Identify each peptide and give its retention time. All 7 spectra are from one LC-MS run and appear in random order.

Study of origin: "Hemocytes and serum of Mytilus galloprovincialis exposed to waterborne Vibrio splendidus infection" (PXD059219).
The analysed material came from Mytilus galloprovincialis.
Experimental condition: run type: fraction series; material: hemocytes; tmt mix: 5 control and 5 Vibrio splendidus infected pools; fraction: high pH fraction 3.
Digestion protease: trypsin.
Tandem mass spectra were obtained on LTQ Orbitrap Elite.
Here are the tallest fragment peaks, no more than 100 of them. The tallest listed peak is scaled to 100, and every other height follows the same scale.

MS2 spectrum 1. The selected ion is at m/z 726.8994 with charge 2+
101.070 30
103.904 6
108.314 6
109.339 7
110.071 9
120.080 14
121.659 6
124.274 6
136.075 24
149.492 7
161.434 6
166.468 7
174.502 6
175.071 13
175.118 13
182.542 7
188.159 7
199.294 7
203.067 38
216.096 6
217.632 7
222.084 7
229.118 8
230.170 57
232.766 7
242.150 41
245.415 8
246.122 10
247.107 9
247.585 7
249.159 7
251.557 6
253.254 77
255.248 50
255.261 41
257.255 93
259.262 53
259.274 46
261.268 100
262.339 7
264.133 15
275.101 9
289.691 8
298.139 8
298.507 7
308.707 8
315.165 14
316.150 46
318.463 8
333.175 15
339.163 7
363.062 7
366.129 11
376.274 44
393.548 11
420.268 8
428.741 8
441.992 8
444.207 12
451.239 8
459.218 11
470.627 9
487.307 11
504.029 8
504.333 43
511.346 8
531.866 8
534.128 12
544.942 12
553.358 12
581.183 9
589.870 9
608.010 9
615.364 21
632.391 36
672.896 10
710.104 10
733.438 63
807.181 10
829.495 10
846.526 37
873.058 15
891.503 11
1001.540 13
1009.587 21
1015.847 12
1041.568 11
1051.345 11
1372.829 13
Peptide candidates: {"SDLQYITQQK(tmt)": "99%"}
Fragment assignments:
* 376.274 = y1+
* 504.333 = y2+
* 632.391 = y3+
* 733.438 = y4+
* 846.526 = y5+
* 1009.587 = y6+
* 203.067 = b2+
* 316.150 = b3+
* 444.207 = b4+
* 487.307 = y2-NH3+
* 615.364 = y3-NH3+
* 829.495 = y5-NH3+
* 298.139 = b3-H2O+
* 175.071 = a2+
* 101.070 = imm Q
* 136.075 = imm Y
* 230.170 = tag ion
RT (min): 88.5

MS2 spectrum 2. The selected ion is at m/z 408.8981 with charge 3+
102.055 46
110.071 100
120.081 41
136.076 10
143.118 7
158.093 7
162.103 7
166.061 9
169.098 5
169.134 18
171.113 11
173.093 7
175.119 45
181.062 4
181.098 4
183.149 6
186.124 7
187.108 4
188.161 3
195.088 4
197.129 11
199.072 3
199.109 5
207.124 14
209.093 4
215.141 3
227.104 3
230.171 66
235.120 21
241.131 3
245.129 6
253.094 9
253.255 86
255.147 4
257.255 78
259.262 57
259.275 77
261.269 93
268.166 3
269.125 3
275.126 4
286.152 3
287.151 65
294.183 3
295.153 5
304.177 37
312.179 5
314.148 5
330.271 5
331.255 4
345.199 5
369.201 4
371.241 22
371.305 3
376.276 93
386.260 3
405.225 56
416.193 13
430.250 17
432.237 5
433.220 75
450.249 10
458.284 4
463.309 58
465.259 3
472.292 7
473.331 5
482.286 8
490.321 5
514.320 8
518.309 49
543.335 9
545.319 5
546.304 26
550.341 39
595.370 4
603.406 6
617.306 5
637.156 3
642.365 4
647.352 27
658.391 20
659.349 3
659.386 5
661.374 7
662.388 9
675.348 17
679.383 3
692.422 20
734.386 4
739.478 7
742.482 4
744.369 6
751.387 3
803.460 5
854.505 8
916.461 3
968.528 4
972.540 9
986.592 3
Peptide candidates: {"FREIESSK(tmt)": "99%"}
Fragment assignments:
* 376.276 = y1+
* 463.309 = y2+
* 550.341 = y3+
* 679.383 = y4+
* 304.177 = b2+
* 433.220 = b3+
* 546.304 = b4+
* 675.348 = b5+
* 661.374 = y4-H2O+
* 287.151 = b2-NH3+
* 416.193 = b3-NH3+
* 744.369 = b6-H2O+
* 405.225 = a3+
* 518.309 = a4+
* 647.352 = a5+
* 102.055 = imm E
* 120.081 = imm F
* 230.171 = tag ion
RT (min): 41.4

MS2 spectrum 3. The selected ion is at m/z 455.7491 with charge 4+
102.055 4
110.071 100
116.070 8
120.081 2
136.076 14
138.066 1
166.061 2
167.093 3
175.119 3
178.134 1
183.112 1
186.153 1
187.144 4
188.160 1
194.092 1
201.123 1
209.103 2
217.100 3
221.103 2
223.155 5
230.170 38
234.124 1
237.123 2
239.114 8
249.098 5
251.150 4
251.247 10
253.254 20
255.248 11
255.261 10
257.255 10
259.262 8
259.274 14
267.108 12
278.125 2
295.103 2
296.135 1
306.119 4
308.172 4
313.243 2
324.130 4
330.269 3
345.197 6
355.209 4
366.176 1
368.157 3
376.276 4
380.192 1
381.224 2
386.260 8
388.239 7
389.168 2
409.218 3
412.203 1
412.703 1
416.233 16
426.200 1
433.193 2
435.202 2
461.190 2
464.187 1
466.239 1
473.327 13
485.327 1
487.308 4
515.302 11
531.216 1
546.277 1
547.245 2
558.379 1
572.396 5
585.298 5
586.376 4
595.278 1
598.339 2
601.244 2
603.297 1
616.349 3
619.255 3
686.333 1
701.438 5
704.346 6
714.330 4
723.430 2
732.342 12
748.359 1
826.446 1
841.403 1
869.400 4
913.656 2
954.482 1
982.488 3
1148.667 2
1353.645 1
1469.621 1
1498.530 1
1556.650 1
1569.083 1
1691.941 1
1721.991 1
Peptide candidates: {"HEGHTGLHIHEVK(tmt)P": "99%"}
Fragment assignments:
* 116.070 = y1+
* 473.327 = y2+
* 572.396 = y3+
* 701.438 = y4+
* 267.108 = b2+
* 324.130 = b3+
* 461.190 = b4+
* 619.255 = b6+
* 732.342 = b7+
* 869.400 = b8+
* 435.202 = b8++
* 982.488 = b9+
* 249.098 = b2-H2O+
* 306.119 = b3-H2O+
* 601.244 = b6-H2O+
* 714.330 = b7-H2O+
* 426.200 = b8-H2O++
* 239.114 = a2+
* 296.135 = a3+
* 433.193 = a4+
* 704.346 = a7+
* 841.403 = a8+
* 308.172 = int GLH
* 366.176 = int HEV
* 380.192 = int IHE
* 409.218 = int HTGL
* 586.376 = int EVK(tmt)
* 723.430 = int HEVK(tmt)
* 102.055 = imm E
* 110.071 = imm H
* 230.170 = tag ion
RT (min): 41.2

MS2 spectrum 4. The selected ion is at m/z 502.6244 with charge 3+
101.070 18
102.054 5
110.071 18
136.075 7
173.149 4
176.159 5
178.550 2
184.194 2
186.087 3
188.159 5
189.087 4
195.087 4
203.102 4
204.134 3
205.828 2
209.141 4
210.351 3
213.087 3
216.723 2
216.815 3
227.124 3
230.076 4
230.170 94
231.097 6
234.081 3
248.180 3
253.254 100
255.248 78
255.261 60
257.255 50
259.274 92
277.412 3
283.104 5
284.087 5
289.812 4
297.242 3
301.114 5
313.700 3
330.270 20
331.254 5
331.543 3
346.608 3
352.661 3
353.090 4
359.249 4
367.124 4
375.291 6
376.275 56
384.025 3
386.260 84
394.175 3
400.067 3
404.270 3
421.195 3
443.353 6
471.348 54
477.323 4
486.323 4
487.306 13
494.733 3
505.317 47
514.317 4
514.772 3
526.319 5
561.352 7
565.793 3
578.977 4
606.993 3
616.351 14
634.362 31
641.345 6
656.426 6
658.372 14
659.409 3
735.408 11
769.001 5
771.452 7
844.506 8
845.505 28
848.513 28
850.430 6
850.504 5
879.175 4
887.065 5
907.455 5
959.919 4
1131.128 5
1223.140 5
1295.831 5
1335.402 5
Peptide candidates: {"LK(tmt)QGDTEEK(tmt)": "99%"}
Fragment assignments:
* 376.275 = y1+
* 505.317 = y2+
* 634.362 = y3+
* 735.408 = y4+
* 850.430 = y5+
* 907.455 = y6+
* 471.348 = b2+
* 656.426 = b4+
* 771.452 = b5+
* 565.793 = b8++
* 359.249 = y1-NH3+
* 487.306 = y2-H2O+
* 616.351 = y3-H2O+
* 443.353 = a2+
* 301.114 = int QGD
* 658.372 = int K(tmt)QGD
* 101.070 = imm Q
* 102.054 = imm E
* 230.170 = tag ion
RT (min): 32.8

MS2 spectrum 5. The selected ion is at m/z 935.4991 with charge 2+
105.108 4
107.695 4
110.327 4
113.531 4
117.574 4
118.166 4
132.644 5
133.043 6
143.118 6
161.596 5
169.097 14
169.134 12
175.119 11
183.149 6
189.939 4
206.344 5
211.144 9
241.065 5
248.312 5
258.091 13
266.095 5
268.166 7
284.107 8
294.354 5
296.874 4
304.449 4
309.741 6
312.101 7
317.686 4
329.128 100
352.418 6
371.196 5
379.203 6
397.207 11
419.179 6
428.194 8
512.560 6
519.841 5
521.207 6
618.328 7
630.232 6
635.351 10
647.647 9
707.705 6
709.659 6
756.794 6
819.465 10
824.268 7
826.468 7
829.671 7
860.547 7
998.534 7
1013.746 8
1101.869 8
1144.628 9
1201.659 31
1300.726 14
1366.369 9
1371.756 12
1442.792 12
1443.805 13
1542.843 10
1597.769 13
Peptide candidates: {"C(cam)PAVAAVGPVEALPIYSR": "99%"}
Fragment assignments:
* 175.119 = y1+
* 635.351 = y5+
* 819.465 = y7+
* 1144.628 = y10+
* 1201.659 = y11+
* 1300.726 = y12+
* 1371.756 = y13+
* 1442.792 = y14+
* 258.091 = b2+
* 329.128 = b3+
* 428.194 = b4+
* 618.328 = y5-NH3+
* 133.043 = a1+
* 169.097 = int PA
* 183.149 = int LP-CO
* 211.144 = int LP
* 268.166 = int PAV
* 397.207 = int PVEA
* 1443.805 = y14+ isotope
RT (min): 135.1

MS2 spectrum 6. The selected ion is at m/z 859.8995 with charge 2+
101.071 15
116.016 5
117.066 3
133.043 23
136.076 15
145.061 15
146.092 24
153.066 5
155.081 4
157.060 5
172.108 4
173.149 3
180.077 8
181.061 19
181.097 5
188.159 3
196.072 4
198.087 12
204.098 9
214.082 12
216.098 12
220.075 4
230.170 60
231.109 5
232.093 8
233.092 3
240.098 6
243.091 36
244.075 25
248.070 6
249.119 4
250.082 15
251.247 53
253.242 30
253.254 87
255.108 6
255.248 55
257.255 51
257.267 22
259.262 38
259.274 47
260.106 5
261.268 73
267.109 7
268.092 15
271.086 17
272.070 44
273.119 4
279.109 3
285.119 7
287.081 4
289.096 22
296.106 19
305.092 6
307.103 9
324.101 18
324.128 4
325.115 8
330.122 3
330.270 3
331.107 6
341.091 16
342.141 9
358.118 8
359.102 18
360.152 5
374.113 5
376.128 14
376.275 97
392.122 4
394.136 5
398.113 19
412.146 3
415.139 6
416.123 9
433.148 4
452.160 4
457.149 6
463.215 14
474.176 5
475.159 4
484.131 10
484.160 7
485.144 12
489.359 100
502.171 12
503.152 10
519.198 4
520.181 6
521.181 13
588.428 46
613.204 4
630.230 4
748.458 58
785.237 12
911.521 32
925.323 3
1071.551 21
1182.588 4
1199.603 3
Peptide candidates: {"QC(cam)SGSQC(cam)YC(cam)VLK(tmt)": "99%"}
Fragment assignments:
* 376.275 = y1+
* 489.359 = y2+
* 588.428 = y3+
* 748.458 = y4+
* 911.521 = y5+
* 1071.551 = y6+
* 1199.603 = y7+
* 289.096 = b2+
* 376.128 = b3+
* 433.148 = b4+
* 520.181 = b5+
* 1182.588 = y7-NH3+
* 271.086 = b2-H2O+
* 272.070 = b2-NH3+
* 358.118 = b3-H2O+
* 359.102 = b3-NH3+
* 415.139 = b4-H2O+
* 416.123 = b4-NH3+
* 502.171 = b5-H2O+
* 503.152 = b5-NH3+
* 630.230 = b6-H2O+
* 101.071 = a1+
* 214.082 = int SGS-H2O
* 232.093 = int SGS
* 255.108 = int GSQ-H2O
* 273.119 = int GSQ
* 287.081 = int C(cam)SG-H2O
* 305.092 = int C(cam)SG
* 360.152 = int SGSQ
* 392.122 = int C(cam)SGS
* 452.160 = int QC(cam)Y
* 484.131 = int C(cam)YC(cam)
* 133.043 = imm C(cam)
* 136.076 = imm Y
* 230.170 = tag ion
RT (min): 77.3

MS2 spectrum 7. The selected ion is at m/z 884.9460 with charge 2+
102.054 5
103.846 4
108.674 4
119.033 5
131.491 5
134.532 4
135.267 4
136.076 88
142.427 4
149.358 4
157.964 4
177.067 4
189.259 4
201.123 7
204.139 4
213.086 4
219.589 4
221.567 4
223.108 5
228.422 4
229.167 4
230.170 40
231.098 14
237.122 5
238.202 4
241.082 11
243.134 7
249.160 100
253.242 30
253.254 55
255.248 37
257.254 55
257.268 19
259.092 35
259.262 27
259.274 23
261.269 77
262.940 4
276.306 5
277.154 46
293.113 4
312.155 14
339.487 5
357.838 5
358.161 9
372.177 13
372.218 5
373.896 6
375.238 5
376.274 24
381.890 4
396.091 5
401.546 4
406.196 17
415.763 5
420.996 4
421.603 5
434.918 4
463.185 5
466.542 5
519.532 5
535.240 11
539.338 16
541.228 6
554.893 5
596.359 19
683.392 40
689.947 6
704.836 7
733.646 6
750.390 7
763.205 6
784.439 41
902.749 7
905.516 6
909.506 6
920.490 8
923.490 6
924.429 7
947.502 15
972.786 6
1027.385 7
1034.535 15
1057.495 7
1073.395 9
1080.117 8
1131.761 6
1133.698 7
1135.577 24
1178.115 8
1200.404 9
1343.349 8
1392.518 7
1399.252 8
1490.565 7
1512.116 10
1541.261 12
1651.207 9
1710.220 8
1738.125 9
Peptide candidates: {"YIEEVTSYTSGYK(tmt)": "99%"}
Fragment assignments:
* 376.274 = y1+
* 539.338 = y2+
* 596.359 = y3+
* 683.392 = y4+
* 784.439 = y5+
* 947.502 = y6+
* 1034.535 = y7+
* 1135.577 = y8+
* 277.154 = b2+
* 406.196 = b3+
* 535.240 = b4+
* 249.160 = a2+
* 358.161 = int EEV
* 372.177 = int IEE
* 102.054 = imm E
* 136.076 = imm Y
* 230.170 = tag ion
RT (min): 104.5